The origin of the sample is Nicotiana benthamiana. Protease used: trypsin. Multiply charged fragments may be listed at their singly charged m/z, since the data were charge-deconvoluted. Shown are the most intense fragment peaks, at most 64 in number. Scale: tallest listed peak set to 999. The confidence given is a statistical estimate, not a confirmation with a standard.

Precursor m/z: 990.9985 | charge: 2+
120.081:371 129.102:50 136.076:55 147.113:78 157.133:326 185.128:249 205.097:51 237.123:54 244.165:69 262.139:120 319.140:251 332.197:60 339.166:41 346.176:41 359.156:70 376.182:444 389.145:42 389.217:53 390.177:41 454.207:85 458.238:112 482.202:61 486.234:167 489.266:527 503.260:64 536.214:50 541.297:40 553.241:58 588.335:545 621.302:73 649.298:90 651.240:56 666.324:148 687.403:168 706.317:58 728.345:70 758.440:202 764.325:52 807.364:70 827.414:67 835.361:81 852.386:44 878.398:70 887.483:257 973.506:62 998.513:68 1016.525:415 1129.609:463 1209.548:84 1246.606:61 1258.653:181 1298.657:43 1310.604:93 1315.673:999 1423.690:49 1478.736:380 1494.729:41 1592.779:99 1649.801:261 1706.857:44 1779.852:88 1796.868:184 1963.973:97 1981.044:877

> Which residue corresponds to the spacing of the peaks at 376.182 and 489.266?
A residue mass of 113.084, that of leucine or isoleucine (L/I), matches the observed gap of 113.084.

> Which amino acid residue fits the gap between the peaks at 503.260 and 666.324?
Peak-to-peak difference 163.064; matches tyrosine (Y), residue mass 163.063.

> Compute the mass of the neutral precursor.
The neutral mass is 1979.982 Da, from (m/z − 1.00728) × 2.

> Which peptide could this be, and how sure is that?
AIFGNYGELEEAVVINDK (prob. 99%)

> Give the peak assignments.
1315.673: y12
588.335: y5
489.266: y4
1129.609: y10
376.182: y3
1016.525: y9
1478.736: y13
120.081: imm(F)
157.133: a2
1649.801: y15
887.483: y8
319.140: internal-FGN
185.128: b2
758.440: y7
1796.868: y16
1258.653: y11
687.403: y6
486.234: b5-17
666.324: b6
262.139: y2
1592.779: y14
649.298: b6-17
1779.852: y16-17
835.361: b8-17
147.113: y1
359.156: y3-17
998.513: y9-18
503.260: b5
482.202: internal-FGNY
332.197: b3
706.317: b7-17
136.076: imm(Y)
389.217: b4
205.097: internal-FG
129.102: y1-18
852.386: b8
1298.657: y12-17

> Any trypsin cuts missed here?
Missed sites: 0.

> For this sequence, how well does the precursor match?
The expected m/z is 990.9993, making the error -0.8 ppm.

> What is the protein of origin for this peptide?
UBP1-associated protein 2C-like (LOC104212589, A0A1U7UVX8, Nicotiana sylvestris), residues 88 to 105.

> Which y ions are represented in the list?
y1, y2, y3, y4, y5, y6, y7, y8, y9, y10, y11, y12, y13, y14, y15 and y16.